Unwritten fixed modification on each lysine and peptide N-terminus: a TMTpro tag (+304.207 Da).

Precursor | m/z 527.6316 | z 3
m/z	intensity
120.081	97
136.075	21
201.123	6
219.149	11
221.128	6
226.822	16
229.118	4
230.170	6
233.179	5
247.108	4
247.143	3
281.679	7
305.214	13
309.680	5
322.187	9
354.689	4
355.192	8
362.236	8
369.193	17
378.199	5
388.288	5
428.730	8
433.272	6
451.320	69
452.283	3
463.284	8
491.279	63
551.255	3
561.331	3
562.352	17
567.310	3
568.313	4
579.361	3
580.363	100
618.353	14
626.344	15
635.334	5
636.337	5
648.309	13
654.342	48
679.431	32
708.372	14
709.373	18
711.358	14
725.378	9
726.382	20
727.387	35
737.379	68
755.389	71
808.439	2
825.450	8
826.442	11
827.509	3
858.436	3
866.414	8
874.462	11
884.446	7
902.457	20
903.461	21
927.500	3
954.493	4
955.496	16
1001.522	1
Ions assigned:
mz,ion
451.320,y1 +K
580.363,y2 +E
679.431,y3 +V
362.236,b1 +G
491.279,b2 +E
654.342,b3 +Y
755.389,b4 +T
902.457,b5 +F
1001.522,b6 +V
562.352,y2-18
281.679,y2-18(2+)
636.337,b3-18
737.379,b4-18
884.446,b5-18
463.284,a2
626.344,a3
874.462,a5
201.123,internal-VE-28
219.149,internal-FV-28
229.118,internal-VE
247.143,internal-FV
120.081,immonium F
136.075,immonium Y
305.214,cleaved tag
903.461,b5+i
Candidate: GEYTFVEK 99%
PTMs: only the fixed ones | Molecular formula: C61[13C]14H115N11[15N]4O21 | Error: -0.8 ppm | Bond coverage: 7 of 7 | Taxon: Bdellovibrio bacteriovorus | Precursor neutral mass: 1579.873 Da | Order not shown by the fragments: none

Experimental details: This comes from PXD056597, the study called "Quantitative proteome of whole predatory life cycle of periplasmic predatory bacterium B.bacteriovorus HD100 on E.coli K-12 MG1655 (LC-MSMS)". Sample source (organism): Bdellovibrio bacteriovorus HD100. Experimental condition: strain: HD100 and K-12 MG1655; material: cell pellet; genotype: wild type; medium: Ca/HEPES buffer. Peptides were generated by digestion with trypsin. The mass spectrometer used for acquisition was Orbitrap Fusion Lumos.